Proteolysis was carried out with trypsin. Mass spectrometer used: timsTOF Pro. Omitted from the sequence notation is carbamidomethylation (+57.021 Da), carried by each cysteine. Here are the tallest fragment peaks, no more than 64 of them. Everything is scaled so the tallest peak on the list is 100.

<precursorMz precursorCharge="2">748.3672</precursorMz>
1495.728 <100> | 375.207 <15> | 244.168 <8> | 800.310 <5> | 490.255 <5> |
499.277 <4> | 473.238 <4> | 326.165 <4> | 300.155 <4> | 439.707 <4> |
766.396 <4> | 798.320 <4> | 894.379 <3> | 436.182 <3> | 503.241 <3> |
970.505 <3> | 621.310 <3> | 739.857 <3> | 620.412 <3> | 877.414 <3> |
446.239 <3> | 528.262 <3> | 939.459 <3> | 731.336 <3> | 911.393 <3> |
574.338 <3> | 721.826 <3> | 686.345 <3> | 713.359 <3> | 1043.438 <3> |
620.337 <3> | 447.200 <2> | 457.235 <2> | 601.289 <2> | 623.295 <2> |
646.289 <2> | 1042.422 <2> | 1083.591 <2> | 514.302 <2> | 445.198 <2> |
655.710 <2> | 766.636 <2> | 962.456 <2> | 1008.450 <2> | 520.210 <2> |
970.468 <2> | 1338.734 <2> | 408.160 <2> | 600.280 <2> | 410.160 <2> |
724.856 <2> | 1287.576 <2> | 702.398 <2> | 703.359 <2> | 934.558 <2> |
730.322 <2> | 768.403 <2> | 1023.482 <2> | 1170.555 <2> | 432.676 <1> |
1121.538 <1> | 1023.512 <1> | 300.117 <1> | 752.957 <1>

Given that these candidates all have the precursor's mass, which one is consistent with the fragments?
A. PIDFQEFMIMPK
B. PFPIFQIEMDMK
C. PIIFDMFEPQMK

A. Matching b and y ions: 11 for A, 0 for B and 0 for C.

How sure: secure, 99%
Fragment matches: y(2) 244.168, b(3) 326.165, y(3) 375.207, internal EFM 408.160, y(7)-17^2+ 439.707, b(4) 473.238, y(8)-18^2+ 503.241, b(5) 601.289, p-17^2+ 739.857, y(6) 766.396, b(7) 877.414, b(8) 1008.450, y(8) 1023.512, b(9) 1121.538, y(9) 1170.555, p 1495.728